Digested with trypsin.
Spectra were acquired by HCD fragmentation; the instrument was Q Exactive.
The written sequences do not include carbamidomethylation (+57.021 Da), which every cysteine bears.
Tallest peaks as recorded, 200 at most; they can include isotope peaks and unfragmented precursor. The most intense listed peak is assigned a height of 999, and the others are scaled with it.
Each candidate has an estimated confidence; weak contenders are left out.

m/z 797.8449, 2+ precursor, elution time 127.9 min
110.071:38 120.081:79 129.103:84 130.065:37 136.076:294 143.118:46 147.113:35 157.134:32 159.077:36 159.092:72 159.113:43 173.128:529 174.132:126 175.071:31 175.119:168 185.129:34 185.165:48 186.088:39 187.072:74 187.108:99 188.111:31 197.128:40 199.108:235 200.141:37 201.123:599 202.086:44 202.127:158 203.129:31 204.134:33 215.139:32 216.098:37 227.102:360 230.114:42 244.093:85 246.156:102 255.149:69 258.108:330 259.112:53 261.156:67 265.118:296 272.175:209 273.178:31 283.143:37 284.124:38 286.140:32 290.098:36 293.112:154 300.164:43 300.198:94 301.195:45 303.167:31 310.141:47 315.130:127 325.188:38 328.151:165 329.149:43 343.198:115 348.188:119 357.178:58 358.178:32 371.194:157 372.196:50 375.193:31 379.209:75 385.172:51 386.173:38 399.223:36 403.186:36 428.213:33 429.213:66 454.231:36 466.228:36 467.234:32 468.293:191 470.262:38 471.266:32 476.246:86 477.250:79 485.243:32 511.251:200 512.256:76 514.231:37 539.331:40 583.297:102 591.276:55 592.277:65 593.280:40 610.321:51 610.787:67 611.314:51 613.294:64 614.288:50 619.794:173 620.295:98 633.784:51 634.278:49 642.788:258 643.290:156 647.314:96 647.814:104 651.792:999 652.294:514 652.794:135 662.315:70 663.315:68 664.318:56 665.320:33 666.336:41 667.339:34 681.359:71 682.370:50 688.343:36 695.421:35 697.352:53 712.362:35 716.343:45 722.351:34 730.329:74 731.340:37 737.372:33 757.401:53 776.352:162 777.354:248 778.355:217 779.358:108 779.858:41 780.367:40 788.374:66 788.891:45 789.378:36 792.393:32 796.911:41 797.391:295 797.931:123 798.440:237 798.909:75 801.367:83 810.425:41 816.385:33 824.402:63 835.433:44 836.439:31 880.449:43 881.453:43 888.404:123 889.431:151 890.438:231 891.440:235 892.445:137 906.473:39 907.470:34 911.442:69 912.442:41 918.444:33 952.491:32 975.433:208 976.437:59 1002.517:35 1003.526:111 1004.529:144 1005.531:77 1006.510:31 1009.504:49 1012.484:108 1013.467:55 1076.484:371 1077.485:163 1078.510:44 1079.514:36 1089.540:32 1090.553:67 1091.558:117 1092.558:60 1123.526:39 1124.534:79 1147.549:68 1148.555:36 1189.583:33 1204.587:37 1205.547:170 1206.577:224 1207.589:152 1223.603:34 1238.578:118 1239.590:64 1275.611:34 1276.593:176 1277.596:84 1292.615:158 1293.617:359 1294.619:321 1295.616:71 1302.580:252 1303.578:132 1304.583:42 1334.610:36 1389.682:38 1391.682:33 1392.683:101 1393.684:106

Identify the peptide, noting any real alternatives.
* YEPETSSAM[+15.9949]GFGFR [0.99]

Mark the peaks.
- 175.119: y_1
- 379.209: y_3
- 583.297: y_5
- 730.329: y_6
- 801.367: y_7
- 888.404: y_8
- 975.433: y_9
- 1076.484: y_10
- 1302.580: y_12
- 651.792: y_12++
- 293.112: b_2
- 666.336: y_6-CH4SO
- 737.372: y_7-CH4SO
- 824.402: y_8-CH4SO
- 911.442: y_9-CH4SO
- 1012.484: y_10-CH4SO
- 1238.578: y_12-CH4SO
- 619.794: y_12-CH4SO++
- 642.788: y_12-H2O++
- 265.118: a_2
- 310.141: internal-PET-H2O
- 328.151: internal-PET
- 120.081: immonium F
- 136.076: immonium Y
- 620.295: y_12-CH4SO++ iso1
- 643.290: y_12-H2O++ iso1
- 652.294: y_12++ iso1
- 652.794: y_12++ iso2
- 667.339: y_6-CH4SO iso1
- 912.442: y_9-CH4SO iso1
- 976.437: y_9 iso1
- 1077.485: y_10 iso1
- 1239.590: y_12-CH4SO iso1
- 1303.578: y_12 iso1
- 1304.583: y_12 iso2